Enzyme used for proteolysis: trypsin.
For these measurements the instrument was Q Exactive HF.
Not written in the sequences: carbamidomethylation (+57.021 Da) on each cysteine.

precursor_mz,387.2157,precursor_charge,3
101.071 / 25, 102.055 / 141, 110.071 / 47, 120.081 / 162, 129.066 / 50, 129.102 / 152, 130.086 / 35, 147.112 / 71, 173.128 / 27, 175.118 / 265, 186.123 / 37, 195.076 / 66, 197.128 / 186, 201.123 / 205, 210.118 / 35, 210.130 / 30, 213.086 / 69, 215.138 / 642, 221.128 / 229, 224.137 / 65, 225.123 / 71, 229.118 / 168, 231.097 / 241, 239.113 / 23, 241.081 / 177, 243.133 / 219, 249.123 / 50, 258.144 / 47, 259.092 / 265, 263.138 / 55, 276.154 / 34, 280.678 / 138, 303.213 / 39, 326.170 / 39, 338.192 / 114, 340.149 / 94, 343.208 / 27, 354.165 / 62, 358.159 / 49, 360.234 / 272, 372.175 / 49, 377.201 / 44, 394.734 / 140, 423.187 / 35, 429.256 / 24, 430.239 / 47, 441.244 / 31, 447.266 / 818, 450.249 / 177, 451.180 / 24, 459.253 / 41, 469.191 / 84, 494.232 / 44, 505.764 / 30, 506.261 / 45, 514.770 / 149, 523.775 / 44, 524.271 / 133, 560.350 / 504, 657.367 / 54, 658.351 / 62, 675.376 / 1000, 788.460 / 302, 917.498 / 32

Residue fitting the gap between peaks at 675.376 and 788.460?
Between the peaks lies a gap of 113.084, matching leucine or isoleucine (L/I), for which the residue mass is 113.084.

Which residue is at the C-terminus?
That is arginine (R).

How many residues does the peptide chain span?
The peptide is 10 residues long.

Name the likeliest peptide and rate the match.
IEELSSQVVR (high)

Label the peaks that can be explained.
175.12: y1, 675.38: y6, 338.19: y6^2, 788.46: y7, 394.73: y7^2, 917.50: y8, 459.25: y8^2, 523.78: y9^2, 243.13: b2, 372.18: b3, 657.37: y6-18, 658.35: y6-17, 450.25: y8-18^2, 514.77: y9-18^2, 225.12: b2-18, 354.17: b3-18, 215.14: a2, 101.07: immonium Q, 102.06: immonium E

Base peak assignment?
m/z 675.376 is labelled y6, which refers to the last 6 residues (SSQVVR), charge 1+.